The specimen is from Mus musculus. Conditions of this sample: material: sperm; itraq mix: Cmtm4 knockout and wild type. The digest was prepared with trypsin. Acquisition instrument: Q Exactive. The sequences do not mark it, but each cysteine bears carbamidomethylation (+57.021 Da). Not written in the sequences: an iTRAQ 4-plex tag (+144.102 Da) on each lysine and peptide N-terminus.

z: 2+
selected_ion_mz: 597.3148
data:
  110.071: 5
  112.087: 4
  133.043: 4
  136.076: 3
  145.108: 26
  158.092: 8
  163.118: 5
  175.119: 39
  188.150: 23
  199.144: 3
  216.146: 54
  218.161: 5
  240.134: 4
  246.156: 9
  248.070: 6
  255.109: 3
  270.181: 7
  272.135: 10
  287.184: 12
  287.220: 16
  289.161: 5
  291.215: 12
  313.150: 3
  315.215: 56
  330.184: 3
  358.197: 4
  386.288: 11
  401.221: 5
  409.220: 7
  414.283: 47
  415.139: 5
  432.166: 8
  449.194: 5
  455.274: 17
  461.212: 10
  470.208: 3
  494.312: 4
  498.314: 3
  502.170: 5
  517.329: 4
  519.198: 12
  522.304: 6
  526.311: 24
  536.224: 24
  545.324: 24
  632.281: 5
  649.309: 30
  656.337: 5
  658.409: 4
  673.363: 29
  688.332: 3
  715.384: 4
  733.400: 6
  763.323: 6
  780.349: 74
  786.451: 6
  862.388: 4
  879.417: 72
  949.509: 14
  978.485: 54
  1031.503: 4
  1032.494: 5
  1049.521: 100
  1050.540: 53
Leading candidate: AVVMISCNR
ID confidence: high, 99%
Formula: C46[13C]3H88N15[15N]O14S2
Mass error: -2.3 ppm
Share of listed intensity explained: 62%
Cleavages seen: 8 of 8
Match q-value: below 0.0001
Source protein: Cation-dependent mannose-6-phosphate receptor (M6pr, P24668)
Species: Mus musculus
Observed mass: 1192.615 Da
Matched peaks:
112.087	imm(R-NH3)
133.043	imm(C(cam))
145.108	whole tag
158.092	y1-NH3
175.119	y1
188.150	a1
199.144	int VV
216.146	b1
248.070	int SC
272.135	y2-NH3
287.220	a2
289.161	y2
315.215	b2
330.184	int VVM
386.288	a3
414.283	b3
432.166	y3-NH3
449.194	y3
517.329	a4
519.198	y4-NH3
536.224	y4
545.324	b4
632.281	y5-NH3
649.309	y5
658.409	b5
763.323	y6-NH3
780.349	y6
862.388	y7-NH3
879.417	y7
978.485	y8